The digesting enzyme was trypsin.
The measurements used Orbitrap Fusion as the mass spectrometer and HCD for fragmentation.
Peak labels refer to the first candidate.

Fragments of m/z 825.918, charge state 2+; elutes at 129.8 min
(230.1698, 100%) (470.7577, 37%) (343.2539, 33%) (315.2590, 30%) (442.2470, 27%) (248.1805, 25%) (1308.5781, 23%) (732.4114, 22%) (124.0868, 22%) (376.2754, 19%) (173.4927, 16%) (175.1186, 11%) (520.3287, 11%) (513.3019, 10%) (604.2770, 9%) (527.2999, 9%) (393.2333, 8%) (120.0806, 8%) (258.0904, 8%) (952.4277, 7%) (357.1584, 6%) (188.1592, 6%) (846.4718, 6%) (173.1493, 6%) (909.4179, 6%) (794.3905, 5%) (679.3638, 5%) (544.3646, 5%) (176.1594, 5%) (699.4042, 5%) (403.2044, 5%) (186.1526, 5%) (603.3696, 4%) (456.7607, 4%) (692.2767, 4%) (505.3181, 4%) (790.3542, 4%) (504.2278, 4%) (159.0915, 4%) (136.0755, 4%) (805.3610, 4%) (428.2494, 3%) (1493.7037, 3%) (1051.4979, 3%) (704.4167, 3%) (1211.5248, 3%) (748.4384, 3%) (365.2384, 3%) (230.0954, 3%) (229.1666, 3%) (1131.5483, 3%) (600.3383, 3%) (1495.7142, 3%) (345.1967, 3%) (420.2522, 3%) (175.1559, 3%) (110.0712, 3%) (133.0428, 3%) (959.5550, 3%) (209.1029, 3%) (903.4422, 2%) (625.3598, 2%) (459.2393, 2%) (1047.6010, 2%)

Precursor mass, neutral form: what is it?
The value is 1649.821 Da, the product of (m/z − 1.00728) and 2.

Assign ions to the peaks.
175.1186: y1+ | 403.2044: y3+ | 692.2767: y5+ | 805.3610: y6+ | 952.4277: y7+ | 1051.4979: y8+ | 1211.5248: y9+ | 1308.5781: y10+ | 343.2539: b1+ | 600.3383: b3+ | 699.4042: b4+ | 846.4718: b5+ | 959.5550: b6+ | 315.2590: a1+ | 357.1584: int. PC[+57.0215]V | 504.2278: int. PC[+57.0215]VF | 120.0806: immonium F | 133.0428: immonium C(cam) | 230.1698: tag ion

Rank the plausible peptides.
[+229.1629]-LPC[+57.0215]VFIC[+57.0215]ENNR
Match confidence: high, 99%

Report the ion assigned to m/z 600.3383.
m/z 600.3383 represents b3+, namely the first 3 residues (LPC), charge 1+.

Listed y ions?
y1, y3, y5, y6, y7, y8, y9 and y10.

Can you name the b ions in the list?
b1, b3, b4, b5 and b6.

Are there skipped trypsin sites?
Zero.